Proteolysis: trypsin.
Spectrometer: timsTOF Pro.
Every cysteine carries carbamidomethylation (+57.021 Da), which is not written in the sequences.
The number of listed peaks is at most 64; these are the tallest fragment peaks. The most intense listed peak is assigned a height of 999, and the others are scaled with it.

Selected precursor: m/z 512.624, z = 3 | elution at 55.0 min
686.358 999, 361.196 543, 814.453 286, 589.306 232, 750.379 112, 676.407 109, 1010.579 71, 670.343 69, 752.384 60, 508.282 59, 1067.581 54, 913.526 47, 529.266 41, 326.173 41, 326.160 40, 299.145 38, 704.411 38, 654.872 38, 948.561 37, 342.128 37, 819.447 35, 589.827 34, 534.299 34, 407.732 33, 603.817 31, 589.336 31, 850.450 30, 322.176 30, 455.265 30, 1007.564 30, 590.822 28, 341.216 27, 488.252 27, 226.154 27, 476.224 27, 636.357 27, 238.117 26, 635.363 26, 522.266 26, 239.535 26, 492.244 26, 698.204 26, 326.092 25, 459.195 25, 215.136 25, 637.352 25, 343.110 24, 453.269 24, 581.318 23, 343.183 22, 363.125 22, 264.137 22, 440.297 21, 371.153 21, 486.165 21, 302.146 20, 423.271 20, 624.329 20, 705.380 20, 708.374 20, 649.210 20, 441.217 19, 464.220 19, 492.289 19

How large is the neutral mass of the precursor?
Applying (m/z − 1.00728) × 3 yields 1534.850 Da.

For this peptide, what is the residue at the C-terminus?
It is arginine (R).

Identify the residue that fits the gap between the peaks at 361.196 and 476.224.
Here the gap is 115.028, a match for aspartate (D) with its residue mass of 115.027.

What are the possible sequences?
QVLQGPVKPLDWR [0.99]

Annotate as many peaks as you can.
* 226.154 = int(KP)
* 341.216 = b3
* 343.183 = y2-H2O
* 361.196 = y2
* 407.732 = y6²⁺
* 459.195 = y3-NH3
* 476.224 = y3
* 508.282 = b5-H2O
* 534.299 = y9²⁺
* 589.306 = y4
* 589.336 = y10-H2O²⁺
* 589.827 = y10-NH3²⁺
* 654.872 = y11²⁺
* 686.358 = y5
* 704.411 = y12²⁺
* 705.380 = b7-NH3
* 814.453 = y6
* 913.526 = y7
* 1010.579 = y8
* 1067.581 = y9

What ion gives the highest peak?
The ion observed at m/z 686.358 is y5. It represents the last 5 residues (PLDWR), charge 1+.

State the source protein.
Zona pellucida sperm-binding protein 3 (LOC113092455, A0A6P6NZ04, Carassius auratus), residues 80 to 92; it is shared, with other genes numbering 17.